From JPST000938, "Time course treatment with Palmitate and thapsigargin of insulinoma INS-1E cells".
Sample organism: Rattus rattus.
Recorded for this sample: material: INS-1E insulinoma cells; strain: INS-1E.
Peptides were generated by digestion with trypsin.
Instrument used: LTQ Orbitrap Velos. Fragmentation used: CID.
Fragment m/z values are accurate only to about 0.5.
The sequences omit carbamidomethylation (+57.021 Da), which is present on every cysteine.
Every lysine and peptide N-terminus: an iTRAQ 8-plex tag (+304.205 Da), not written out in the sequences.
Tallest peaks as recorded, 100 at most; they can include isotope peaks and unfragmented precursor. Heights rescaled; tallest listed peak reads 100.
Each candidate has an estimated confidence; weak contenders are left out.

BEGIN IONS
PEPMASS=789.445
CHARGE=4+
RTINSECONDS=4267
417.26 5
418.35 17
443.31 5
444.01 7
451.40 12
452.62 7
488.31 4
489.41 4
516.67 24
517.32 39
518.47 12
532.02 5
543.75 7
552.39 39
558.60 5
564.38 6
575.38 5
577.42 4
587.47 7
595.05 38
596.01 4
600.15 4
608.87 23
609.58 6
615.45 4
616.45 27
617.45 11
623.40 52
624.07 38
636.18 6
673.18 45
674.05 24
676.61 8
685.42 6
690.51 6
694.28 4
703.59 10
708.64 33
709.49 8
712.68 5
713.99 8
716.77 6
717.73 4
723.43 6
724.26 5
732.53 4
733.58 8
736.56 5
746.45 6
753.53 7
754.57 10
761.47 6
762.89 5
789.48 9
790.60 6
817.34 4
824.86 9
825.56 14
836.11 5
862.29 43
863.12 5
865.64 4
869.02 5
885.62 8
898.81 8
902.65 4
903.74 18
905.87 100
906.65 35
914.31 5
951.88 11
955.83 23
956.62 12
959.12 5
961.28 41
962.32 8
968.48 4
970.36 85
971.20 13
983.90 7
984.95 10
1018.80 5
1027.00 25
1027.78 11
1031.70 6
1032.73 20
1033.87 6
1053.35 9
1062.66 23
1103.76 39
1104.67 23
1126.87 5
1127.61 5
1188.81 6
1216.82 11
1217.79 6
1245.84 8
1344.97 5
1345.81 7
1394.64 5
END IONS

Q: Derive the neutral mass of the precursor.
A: 3153.751 Da, calculated as (m/z − 1.00728) × 4.

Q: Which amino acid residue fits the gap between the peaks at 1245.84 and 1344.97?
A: The interval measures 99.13 and matches valine (V), residue mass 99.07.

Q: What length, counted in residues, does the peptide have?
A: Peptide length = 23 residues.

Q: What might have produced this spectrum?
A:
1. LVVSSLEALESCFAVGPIIEKER	almost certain, 99%

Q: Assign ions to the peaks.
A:
mz,ion
418.35,b(1)
517.32,b(2)
518.47,b(2) 13C
552.39,b(8)++
595.05,y(7)++
616.45,b(3)
617.45,b(3) 13C
623.40,y(8)++
673.18,y(9)++
703.59,b(4)
708.64,y(16)+++ or y(10)++
736.56,y(3)
862.29,y(12)++
865.64,y(4)
885.62,b(6)-H2O
903.74,b(6)
905.87,y(13)++ or b(14)++
955.83,b(15)++
961.28,y(14)-H2O++
970.36,y(14)++
1027.00,y(15)++
1032.73,b(7) or b(17)++
1053.35,y(16)-H2O++
1103.76,b(8)
1104.67,b(8) 13C
1188.81,y(7)
1216.82,b(9)
1217.79,b(9) 13C
1245.84,y(8)
1344.97,y(9)
1345.81,b(10)

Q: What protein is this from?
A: E3 ubiquitin-protein ligase UBR4 (Ubr4, Q2TL32, Rattus norvegicus), residues 2478 to 2500.

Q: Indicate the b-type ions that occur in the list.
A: b1, b2, b3, b4, b6, b8, b9, b10 and b15.

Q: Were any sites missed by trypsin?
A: 1 skipped, after K21.